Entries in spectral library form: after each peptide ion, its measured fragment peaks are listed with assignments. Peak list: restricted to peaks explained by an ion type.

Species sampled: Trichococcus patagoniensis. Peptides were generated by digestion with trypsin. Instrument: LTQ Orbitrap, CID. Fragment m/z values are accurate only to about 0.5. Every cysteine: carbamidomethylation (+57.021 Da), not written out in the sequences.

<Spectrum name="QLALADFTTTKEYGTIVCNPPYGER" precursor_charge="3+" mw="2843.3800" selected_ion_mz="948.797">
<peaks>
<p x="621.21" height="121" assignment="y5"/>
<p x="718.45" height="1000" assignment="y6"/>
<p x="719.44" height="187" assignment="y6 M+1"/>
<p x="763.40" height="145" assignment="y13++"/>
<p x="812.09" height="180" assignment="b15-H2O++"/>
<p x="832.30" height="478" assignment="y7"/>
<p x="868.45" height="612" assignment="y23+++ or b16-H2O++"/>
<p x="877.84" height="314" assignment="b16++"/>
<p x="918.11" height="341" assignment="b17-H2O++"/>
<p x="927.48" height="318" assignment="b17++"/>
<p x="933.53" height="143" assignment="y16-H2O++ or a9"/>
<p x="992.45" height="515" assignment="y8"/>
<p x="993.48" height="302" assignment="y8 M+1"/>
<p x="1006.86" height="296" assignment="b18++"/>
<p x="1055.13" height="365" assignment="b19-H2O++"/>
<p x="1064.46" height="604" assignment="b19++"/>
<p x="1091.36" height="648" assignment="y9"/>
<p x="1092.37" height="213" assignment="y9 M+1"/>
<p x="1112.60" height="174" assignment="b20++"/>
<p x="1117.31" height="276" assignment="y19++"/>
<p x="1174.49" height="232" assignment="y20++"/>
<p x="1210.38" height="260" assignment="y21++"/>
<p x="1242.63" height="291" assignment="b22++"/>
<p x="1266.56" height="178" assignment="y22++"/>
<p x="1302.42" height="503" assignment="y23++"/>
<p x="1326.73" height="112" assignment="b24-H2O++"/>
<p x="1335.56" height="227" assignment="b24++"/>
</peaks>
</Spectrum>
Probability: 90%

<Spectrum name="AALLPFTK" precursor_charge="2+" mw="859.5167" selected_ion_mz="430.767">
<peaks>
<p x="142.73" height="118" assignment="b2"/>
<p x="359.58" height="180" assignment="y6++"/>
<p x="421.65" height="104" assignment="p-H2O++"/>
<p x="492.11" height="393" assignment="y4"/>
<p x="605.21" height="446" assignment="y5"/>
<p x="714.02" height="92" assignment="b7"/>
<p x="718.32" height="1000" assignment="y6"/>
</peaks>
</Spectrum>
Probability: 95%

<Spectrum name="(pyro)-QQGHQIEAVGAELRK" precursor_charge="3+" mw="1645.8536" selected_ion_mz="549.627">
<peaks>
<p x="337.17" height="291" assignment="y6++"/>
<p x="386.80" height="159" assignment="y7++"/>
<p x="402.59" height="221" assignment="b7++"/>
<p x="416.02" height="173" assignment="y3 or b4-H2O"/>
<p x="422.16" height="104" assignment="y8++"/>
<p x="434.00" height="80" assignment="b4"/>
<p x="437.96" height="232" assignment="b8++"/>
<p x="451.00" height="87" assignment="y12+++"/>
<p x="469.83" height="157" assignment="y13+++"/>
<p x="527.24" height="78" assignment="y4-H2O"/>
<p x="562.32" height="92" assignment="b5"/>
<p x="607.25" height="112" assignment="y11++ or b12-H2O++"/>
<p x="616.29" height="144" assignment="y5 or b12++"/>
<p x="672.72" height="49" assignment="b13++"/>
<p x="673.36" height="937" assignment="y6"/>
<p x="674.19" height="121" assignment="y6 M+1"/>
<p x="675.27" height="359" assignment="b6"/>
<p x="676.35" height="41" assignment="b6 M+1"/>
<p x="704.26" height="51" assignment="y13++"/>
<p x="750.98" height="223" assignment="b14++"/>
<p x="768.41" height="34" assignment="y14++"/>
<p x="772.32" height="103" assignment="y7"/>
<p x="804.11" height="406" assignment="b7"/>
<p x="805.22" height="61" assignment="b7 M+1"/>
<p x="843.46" height="116" assignment="y8"/>
<p x="844.40" height="30" assignment="y8 M+1"/>
<p x="857.28" height="94" assignment="b8-H2O"/>
<p x="875.11" height="1000" assignment="b8"/>
<p x="974.23" height="298" assignment="b9"/>
<p x="975.07" height="28" assignment="b9 M+1"/>
<p x="1031.36" height="58" assignment="b10"/>
</peaks>
</Spectrum>
Probability: 99%

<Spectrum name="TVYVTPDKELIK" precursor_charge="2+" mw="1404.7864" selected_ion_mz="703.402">
<peaks>
<p x="363.95" height="95" assignment="b3"/>
<p x="472.33" height="93" assignment="y8++"/>
<p x="521.64" height="62" assignment="y9++"/>
<p x="603.53" height="1000" assignment="y10++"/>
<p x="842.35" height="500" assignment="y7"/>
<p x="943.42" height="627" assignment="y8"/>
<p x="944.47" height="78" assignment="y8 M+1"/>
<p x="1033.32" height="65" assignment="b9"/>
<p x="1042.42" height="331" assignment="y9"/>
<p x="1146.30" height="113" assignment="b10"/>
<p x="1205.44" height="361" assignment="y10"/>
<p x="1206.43" height="47" assignment="y10 M+1"/>
</peaks>
</Spectrum>
Probability: 98%